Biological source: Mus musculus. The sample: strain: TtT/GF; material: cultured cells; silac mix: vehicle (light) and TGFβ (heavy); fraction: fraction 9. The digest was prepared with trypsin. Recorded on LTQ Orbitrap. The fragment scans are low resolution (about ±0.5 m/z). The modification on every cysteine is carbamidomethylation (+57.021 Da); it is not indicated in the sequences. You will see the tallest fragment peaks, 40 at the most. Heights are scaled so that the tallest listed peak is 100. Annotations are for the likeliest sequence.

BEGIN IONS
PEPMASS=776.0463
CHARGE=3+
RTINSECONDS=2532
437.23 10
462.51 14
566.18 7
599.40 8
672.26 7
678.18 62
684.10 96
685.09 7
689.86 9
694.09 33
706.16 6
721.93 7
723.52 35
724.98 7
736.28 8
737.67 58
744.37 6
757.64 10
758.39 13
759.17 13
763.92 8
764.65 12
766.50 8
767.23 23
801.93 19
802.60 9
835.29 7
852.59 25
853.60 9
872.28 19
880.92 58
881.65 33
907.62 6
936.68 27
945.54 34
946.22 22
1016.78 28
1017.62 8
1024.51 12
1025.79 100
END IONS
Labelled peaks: 437.23 [b3], 462.51 [y4], 566.18 [b4], 599.40 [y5], 684.10 [y18^3], 694.09 [y12^2], 721.93 [y19^3], 737.67 [y13^2], 801.93 [y14^2], 852.59 [y15^2], 872.28 [y16-18^2], 880.92 [y16^2], 936.68 [y17-18^2], 945.54 [y17^2], 1016.78 [y18-18^2 or b18^2], 1025.79 [y18^2]
Rank 1: YLCEGTESPYQTGQLHPAIR[Label:13C(6)] (prob. 0.99)
PTMs: a heavy SILAC label on R20
Molecular formula: C95[13C]6H154N28O33S
Precursor error: +0.7 ppm
Intensity explained: 61%
Protein: Receptor-type tyrosine-protein phosphatase kappa (Ptprk, P35822)
Residues: 861-880
Organism: Mus musculus
Neutral mass: 2325.117 Da